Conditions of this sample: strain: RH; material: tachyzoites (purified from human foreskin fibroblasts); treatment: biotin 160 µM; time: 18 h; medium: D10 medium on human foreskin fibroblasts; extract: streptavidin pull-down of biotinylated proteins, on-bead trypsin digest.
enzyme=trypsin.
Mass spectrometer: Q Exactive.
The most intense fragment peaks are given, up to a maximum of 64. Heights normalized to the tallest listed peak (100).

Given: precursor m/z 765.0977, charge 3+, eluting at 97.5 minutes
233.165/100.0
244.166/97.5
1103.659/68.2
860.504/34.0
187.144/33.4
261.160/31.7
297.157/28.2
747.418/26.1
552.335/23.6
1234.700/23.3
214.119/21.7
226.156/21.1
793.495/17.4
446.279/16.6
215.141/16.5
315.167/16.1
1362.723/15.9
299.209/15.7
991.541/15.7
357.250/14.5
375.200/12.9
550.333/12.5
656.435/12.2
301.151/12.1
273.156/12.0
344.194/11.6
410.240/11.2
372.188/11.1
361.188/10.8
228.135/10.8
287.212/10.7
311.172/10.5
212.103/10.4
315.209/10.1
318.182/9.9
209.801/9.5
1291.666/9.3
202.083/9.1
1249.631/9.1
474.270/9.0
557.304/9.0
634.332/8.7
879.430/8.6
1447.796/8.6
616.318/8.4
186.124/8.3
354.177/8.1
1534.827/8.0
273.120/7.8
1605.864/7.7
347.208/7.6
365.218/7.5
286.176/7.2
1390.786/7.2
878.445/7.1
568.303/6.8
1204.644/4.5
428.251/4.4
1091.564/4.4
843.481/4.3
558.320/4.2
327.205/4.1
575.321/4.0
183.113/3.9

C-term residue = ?
Lysine, written K.

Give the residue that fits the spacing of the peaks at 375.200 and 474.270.
The spacing comes out at 99.070. That corresponds to valine (V), residue mass 99.068.

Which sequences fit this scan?
FLGGVTIASGGVMPNVHSVLLPK
Probability: 0.99
Could also be: none close

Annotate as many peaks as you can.
| m/z | ion |
|---|---|
| 244.166 | y2 |
| 357.250 | y3 |
| 656.435 | y6 |
| 793.495 | y7 |
| 1103.659 | y10 |
| 552.335 | y10^2 |
| 1234.700 | y11 |
| 1390.786 | y13 |
| 261.160 | b2 |
| 318.182 | b3 |
| 375.200 | b4 |
| 474.270 | b5 |
| 575.321 | b6 |
| 226.156 | y2-H2O |
| 557.304 | b6-H2O |
| 233.165 | a2 |
| 347.208 | a4 |
| 446.279 | a5 |
| 186.124 | internal NV-CO |
| 187.144 | internal TI-CO |
| 202.083 | internal SGG |
| 212.103 | internal PN |
| 214.119 | internal NV |
| 215.141 | internal TI |
| 228.135 | internal LGG |
| 273.120 | internal ASGG |
| 286.176 | internal TIA |
| 301.151 | internal SGGV |
| 311.172 | internal PNV |
| 315.167 | internal GGVT |
| 327.205 | internal LGGV |
| 634.332 | internal PNVHSV |